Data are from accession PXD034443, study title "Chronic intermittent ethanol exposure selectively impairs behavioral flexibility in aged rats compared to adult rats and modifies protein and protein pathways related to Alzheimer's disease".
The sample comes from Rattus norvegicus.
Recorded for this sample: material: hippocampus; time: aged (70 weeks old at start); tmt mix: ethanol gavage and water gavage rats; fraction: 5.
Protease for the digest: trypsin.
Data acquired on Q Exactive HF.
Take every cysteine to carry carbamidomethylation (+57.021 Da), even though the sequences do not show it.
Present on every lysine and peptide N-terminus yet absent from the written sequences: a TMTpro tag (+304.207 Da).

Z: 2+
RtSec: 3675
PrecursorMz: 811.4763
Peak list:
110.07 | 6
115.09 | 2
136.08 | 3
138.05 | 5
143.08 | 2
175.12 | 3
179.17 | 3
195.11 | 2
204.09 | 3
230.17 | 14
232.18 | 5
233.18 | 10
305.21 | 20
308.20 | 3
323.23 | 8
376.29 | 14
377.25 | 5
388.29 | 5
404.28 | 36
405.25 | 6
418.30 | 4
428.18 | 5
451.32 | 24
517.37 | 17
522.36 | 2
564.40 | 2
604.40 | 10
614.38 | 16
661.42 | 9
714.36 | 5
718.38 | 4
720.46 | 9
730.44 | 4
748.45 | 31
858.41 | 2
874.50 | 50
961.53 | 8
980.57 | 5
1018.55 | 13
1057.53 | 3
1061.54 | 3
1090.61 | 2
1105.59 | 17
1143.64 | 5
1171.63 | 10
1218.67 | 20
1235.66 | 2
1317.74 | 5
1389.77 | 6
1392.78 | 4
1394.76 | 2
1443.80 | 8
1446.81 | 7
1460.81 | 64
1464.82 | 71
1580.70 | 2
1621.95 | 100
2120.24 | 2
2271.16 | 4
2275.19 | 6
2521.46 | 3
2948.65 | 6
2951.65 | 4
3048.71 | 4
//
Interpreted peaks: Imm-Y at 136.08 | whole tag at 305.21 | a1 at 376.29 | b1 at 404.28 | y1 at 451.32 | b2 at 517.37 | b3 at 604.40 | y2 at 614.38 | b4 at 661.42 | a5 at 720.46 | b5-H2O at 730.44 | b5 at 748.45 | y4 at 874.50 | y5 at 961.53 | y6 at 1018.55 | y7 at 1105.59 | a8 at 1143.64 | b8 at 1171.63 | y8 at 1218.67 | parent at 1621.95
Sequence: VLSGSPYYK
ID confidence: firm, 99%
Modified residues: only the fixed ones
Monoisotopic mass: 1620.9372 Da
Mass error: +0.5 ppm
Explained intensity: 57%
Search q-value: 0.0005
Protein: NBAS subunit of NRZ tethering complex (Nbas, F1M0U5)
Organism: Rattus norvegicus
Order taken from the database: P6-Y7